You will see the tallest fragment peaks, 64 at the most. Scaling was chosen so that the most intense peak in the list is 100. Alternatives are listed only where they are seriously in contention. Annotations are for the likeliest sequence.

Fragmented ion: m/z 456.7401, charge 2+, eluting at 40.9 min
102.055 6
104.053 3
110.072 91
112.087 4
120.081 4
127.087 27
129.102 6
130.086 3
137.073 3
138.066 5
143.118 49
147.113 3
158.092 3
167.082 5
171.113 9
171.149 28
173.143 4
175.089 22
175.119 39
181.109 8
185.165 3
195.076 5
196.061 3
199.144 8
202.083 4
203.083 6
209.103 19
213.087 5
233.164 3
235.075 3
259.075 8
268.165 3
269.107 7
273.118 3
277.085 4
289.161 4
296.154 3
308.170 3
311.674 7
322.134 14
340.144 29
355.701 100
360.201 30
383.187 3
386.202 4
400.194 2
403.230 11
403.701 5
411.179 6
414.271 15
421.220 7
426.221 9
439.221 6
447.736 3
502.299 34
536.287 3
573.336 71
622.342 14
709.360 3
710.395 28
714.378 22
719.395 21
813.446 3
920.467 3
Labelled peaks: 175.119 [y1] | 403.230 [y3] | 502.299 [y4] | 573.336 [y5] | 710.395 [y6] | 355.701 [y6++] | 421.220 [y7++] | 203.083 [b2] | 340.144 [b3] | 411.179 [b4] | 158.092 [y1-NH3] | 273.118 [y2-NH3] | 386.202 [y3-NH3] | 322.134 [b3-H2O] | 175.089 [a2] | 383.187 [a4] | 447.736 [precursor-H2O++] | 143.118 [internal-AV-CO] | 171.113 [internal-AV] | 181.109 [internal-HA-CO] | 209.103 [internal-HA] | 269.107 [internal-MH] | 308.170 [internal-HAV] | 104.053 [M immonium] | 110.072 [H immonium] | 112.087 [R-NH3 immonium]
Peptide: AMHAVLDR
How sure: very strong
Molecular formula: C38H65N13O11S | Theoretical neutral mass: 911.4647 Da | Explained intensity: 66% | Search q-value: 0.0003 | Species: Physcomitrium patens | Neutral mass: 911.466 Da | Stretches of unproven order: L6-D7

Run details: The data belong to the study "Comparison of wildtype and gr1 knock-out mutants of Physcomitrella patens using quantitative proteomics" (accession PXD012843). The sample under study is from Physcomitrium patens. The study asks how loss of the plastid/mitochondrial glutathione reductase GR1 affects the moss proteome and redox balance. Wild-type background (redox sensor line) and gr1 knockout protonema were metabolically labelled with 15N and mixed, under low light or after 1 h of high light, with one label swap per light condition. Sample conditions: material: protonema; treatment: high light; time: 1 h; mixed genotypes: wild type background (plastid roGFP2 sensor line) and gr1 knockout. Proteins were cut into peptides with trypsin. The fragmentation method was HCD, and the measurements were made on Q Exactive.